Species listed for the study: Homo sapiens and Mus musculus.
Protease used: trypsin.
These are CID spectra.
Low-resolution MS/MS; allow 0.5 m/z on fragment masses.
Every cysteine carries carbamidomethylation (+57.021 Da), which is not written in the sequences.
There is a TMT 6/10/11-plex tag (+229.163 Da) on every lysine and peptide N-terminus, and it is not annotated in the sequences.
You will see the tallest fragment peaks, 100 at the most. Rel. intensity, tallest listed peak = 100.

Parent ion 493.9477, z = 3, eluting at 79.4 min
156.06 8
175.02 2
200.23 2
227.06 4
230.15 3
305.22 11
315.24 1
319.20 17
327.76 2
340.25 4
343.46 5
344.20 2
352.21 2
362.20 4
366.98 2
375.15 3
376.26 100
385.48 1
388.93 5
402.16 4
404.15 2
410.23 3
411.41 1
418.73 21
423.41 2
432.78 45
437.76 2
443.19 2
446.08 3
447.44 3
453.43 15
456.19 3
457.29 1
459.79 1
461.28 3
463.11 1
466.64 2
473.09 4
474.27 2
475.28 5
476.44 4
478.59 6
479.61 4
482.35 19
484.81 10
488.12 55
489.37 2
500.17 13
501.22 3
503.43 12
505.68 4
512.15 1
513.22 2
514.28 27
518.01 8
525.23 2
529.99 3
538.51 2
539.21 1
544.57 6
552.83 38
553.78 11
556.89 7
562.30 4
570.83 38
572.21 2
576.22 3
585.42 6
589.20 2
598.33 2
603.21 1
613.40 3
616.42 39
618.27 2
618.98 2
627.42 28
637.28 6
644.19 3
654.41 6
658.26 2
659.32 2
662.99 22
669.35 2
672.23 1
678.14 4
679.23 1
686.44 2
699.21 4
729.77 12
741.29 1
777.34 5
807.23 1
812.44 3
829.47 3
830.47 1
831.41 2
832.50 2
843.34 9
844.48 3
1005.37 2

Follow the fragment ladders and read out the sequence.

From precursor m/z 493.9477 and charge 3+, the neutral mass comes to 1478.821 Da.

y series, reading in from the C-terminus, initial value water plus a proton (19.018):
y1 156.06: +137.04 = H
y2 227.06: +71.00 = A
y3 340.25: +113.19 = L/I
y4 453.43: +113.18 = L/I
y5 616.42: +162.99 = Y
y7 843.34: +226.92 = a gap, perhaps A + R, or L/I + N, or Q + V
Last y ion to whole peptide (MH+): 636.49 = unidentified residues

b series, N-terminal residue first, counted from a proton (1.007):
b2 443.19: +442.18 = a gap, perhaps G + R, or N + V, after taking off the terminal +229.16
b3 500.17: +56.98 = G
b4 637.28: +137.11 = H

Reading, N- to C-terminus: [gap 442.18]GH[gap 226.92]YLLAH (unresolved stretches are given as masses). L = Leu or Ile.

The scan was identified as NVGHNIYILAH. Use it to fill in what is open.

442.18 = [TMT6plex]-NV (calculated 442.274)
226.92 = NI (calculated 227.127)
Whole peptide: calculated 1478.820 Da, measured 1478.821.

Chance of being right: 0.99
Fragment ions:
156.06 y1
227.06 y2
319.20 b4++
340.25 y3
376.26 b5++
432.78 b6++
443.19 b2
453.43 y4
482.35 b3-H2O or y8-NH3++
488.12 precursor-H2O+++
500.17 b3
501.22 b3 iso1
514.28 b7++
570.83 b8++
616.42 y5
627.42 b9++
637.28 b4
662.99 b10++
843.34 y7
844.48 y7 iso1